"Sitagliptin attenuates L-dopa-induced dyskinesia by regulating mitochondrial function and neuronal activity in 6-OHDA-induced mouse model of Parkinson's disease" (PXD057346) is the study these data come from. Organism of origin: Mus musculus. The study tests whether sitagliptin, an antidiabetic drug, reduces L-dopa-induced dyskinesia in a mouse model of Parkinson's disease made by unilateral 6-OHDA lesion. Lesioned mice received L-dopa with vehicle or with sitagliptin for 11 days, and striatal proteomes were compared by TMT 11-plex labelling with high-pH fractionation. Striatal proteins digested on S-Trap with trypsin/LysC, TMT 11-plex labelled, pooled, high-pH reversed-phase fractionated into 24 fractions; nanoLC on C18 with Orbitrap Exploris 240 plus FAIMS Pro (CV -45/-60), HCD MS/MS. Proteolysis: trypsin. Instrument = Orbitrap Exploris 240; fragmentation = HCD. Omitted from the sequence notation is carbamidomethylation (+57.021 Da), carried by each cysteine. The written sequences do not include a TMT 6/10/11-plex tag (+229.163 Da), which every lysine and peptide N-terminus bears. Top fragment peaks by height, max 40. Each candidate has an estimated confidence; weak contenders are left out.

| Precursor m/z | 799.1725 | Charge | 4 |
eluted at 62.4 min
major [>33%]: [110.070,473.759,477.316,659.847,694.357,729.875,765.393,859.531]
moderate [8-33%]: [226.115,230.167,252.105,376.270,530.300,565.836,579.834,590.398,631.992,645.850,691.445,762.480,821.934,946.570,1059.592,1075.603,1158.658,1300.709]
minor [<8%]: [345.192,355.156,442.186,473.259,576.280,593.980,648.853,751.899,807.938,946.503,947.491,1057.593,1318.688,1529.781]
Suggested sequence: DKEDLVCS(-h2o)AALHNPQESPATLTK
Probability correct: 0.90
Modified residues: dehydration on S8
Theoretical neutral mass: 3192.7057 Da
Error: -14.0 ppm
Matched intensity: 94%
Backbone bonds with an ion: 19 of 22
Source protein: Reticulon-4 (Rtn4, Q99P72)
Position in protein: 313-335
Explained peaks:
- b10++, 765.393
- Imm-H, 110.070
- b9++, 729.875
- y6, 859.531
- b8++, 694.357
- b4++, 473.759
- b7++, 659.847
- y2, 477.316
- b11++, 821.934
- b6++, 579.834
- y4, 691.445
- b5++, 530.300
- y1, 376.270
- b13+++, 631.992
- y7, 946.570
- tag ion, 230.167
- y10, 1300.709
- int(PQ), 226.115
- y3, 590.398
- y8, 1075.603
- int(HN), 252.105
- y5, 762.480
- b6, 1158.658
- b5, 1059.592
- int(PQE), 355.156
- b13++, 947.491
- b10, 1529.781
- int(PQES), 442.186
- b1, 345.192
- b12+++, 593.980
- b7, 1318.688
- b4, 946.503
- y8-H2O, 1057.593